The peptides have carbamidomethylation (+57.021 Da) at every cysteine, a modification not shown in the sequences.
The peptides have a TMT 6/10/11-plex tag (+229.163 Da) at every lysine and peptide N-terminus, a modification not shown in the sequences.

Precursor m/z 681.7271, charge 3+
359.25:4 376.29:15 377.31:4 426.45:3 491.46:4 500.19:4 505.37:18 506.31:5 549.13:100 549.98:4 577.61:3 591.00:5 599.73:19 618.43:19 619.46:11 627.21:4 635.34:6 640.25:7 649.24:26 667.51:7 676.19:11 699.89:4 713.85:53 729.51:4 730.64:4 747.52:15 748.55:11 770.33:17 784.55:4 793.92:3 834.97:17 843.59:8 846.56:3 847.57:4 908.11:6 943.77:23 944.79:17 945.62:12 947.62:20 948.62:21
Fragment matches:
376.29,y1
377.31,y1 M+1
491.46,b6^2
505.37,y2
506.31,y2 M+1
549.13,b7^2
599.73,b8^2
618.43,y3
649.24,b9^2
713.85,b10^2
729.51,y4-H2O
747.52,y4
770.33,b11^2
846.56,y5
947.62,y6
First choice: WRPQALDTVELEK - 0.99
Mods: only the fixed ones; Theoretical neutral mass: 2042.1566 Da; Cleavages seen: 7 of 12; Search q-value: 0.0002; From protein: DNA topoisomerase 3-alpha (TOP3A, Q13472); Protein's organism: Homo sapiens; Measured neutral mass: 2042.159 Da; Residues whose order the peaks leave open: W1-L6

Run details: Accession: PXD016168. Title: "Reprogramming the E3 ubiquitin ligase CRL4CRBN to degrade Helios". Species of origin: Homo sapiens. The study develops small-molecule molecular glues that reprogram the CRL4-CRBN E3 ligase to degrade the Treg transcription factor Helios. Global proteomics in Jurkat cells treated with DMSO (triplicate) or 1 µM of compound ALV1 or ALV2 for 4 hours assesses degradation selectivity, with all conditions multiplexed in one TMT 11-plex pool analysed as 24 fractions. Sample details: run type: fraction series; strain: Jurkat; material: cells; health: T-cell acute lymphoblastic leukemia cell line; time: 4 hours; tmt channels: vehicle (DMSO) x3, ALV1 1 µM, ALV2 1 µM; fraction: 15. For digestion, trypsin was used. Setup: Orbitrap Fusion Lumos, CID. Expect fragment mass errors of up to 0.5 m/z.